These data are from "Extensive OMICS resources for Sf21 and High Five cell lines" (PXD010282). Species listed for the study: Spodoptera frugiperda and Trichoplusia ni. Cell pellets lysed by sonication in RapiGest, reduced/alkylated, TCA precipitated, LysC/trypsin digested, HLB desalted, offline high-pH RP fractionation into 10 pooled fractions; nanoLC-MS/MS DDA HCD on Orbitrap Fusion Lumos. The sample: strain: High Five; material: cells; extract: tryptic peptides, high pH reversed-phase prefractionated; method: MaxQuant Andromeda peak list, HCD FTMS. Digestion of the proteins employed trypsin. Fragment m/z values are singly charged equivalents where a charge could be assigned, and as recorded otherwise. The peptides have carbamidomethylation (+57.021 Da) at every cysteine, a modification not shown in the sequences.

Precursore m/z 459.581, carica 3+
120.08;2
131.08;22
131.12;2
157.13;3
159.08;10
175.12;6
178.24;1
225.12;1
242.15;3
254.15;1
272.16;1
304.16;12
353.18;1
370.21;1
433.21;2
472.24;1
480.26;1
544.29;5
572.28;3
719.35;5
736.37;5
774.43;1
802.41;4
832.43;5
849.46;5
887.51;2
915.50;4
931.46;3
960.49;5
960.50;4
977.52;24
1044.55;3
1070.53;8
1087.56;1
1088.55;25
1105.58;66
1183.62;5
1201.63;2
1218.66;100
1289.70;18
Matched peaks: 1218.66 y9 | 1105.58 y8 | 1088.55 y8-17 | 977.52 y7 | 131.08 a2 | 1289.70 y10 | 304.16 y2 | 159.08 b2 | 175.12 y1 | 849.46 y6 | 960.49 y7-17 | 719.35 y5-17 | 544.29 y8-18^2 | 736.37 y5 | 832.43 y6-17 | 242.15 int(LQ) | 572.28 y4-17 | 433.21 y3 | 1201.63 y9-17 | 120.08 immonium F | 1087.56 y8-18 | 480.26 y7-18^2 | 272.16 b3 | 370.21 int(LQQ) | 254.15 b3-18
Best candidate: SALQQLFREER
Certainty: high, 99%
Other contenders: n/a
PTMs: none
Formula: C59H97N19O19
Calculated mass: 1375.7208 Da
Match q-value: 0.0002
Source protein: DNA replication licensing factor MCM3 (LOC113493407, A0A7E5VFW3)
Organism: Trichoplusia ni
Measured neutral mass: 1375.721 Da